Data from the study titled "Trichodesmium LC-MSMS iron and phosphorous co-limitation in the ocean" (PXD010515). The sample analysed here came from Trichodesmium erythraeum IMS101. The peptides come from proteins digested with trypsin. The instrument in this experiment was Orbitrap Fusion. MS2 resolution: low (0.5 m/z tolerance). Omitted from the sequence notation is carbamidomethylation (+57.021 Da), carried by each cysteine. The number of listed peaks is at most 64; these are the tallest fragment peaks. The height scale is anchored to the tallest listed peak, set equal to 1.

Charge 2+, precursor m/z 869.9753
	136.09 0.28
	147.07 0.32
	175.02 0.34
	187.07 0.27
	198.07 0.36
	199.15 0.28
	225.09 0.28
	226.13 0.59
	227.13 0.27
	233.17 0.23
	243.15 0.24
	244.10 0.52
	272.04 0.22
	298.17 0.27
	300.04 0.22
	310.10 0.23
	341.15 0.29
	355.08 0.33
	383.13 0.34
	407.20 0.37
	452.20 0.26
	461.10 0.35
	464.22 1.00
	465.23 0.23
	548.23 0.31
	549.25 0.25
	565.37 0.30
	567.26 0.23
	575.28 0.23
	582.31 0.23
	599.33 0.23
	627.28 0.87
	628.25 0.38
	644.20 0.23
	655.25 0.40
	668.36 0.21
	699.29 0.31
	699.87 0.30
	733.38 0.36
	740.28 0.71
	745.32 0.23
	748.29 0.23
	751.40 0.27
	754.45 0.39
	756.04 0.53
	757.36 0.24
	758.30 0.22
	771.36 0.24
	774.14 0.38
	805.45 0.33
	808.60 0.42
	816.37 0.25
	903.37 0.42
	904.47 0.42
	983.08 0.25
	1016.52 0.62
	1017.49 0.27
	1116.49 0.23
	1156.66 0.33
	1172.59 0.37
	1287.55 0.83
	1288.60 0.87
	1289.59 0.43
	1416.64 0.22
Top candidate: LLPQN[+0.9840]GVLYLYGPYK [near certain, 98%]
Modifications: deamidation on N5 | Elemental formula: C85H127N17O22 | Calculated monoisotopic mass: 1737.9342 Da | Error: +1.1 ppm | Matched intensity: 35% | Protein's organism: Trichodesmium erythraeum | Observed mass: 1737.936 Da
Fragment assignments: [(136.09, "imm Y"), (147.07, "y1+"), (227.13, "b2+"), (310.10, "y2+"), (407.20, "y3+"), (452.20, "b4+"), (464.22, "y4+"), (465.23, "y4+ M+1"), (567.26, "b5+"), (627.28, "y5+"), (628.25, "y5+ M+1"), (740.28, "y6+"), (757.36, "y13++"), (903.37, "y7+"), (1016.52, "y8+"), (1017.49, "y8+ M+1"), (1172.59, "y10+"), (1287.55, "y11+")]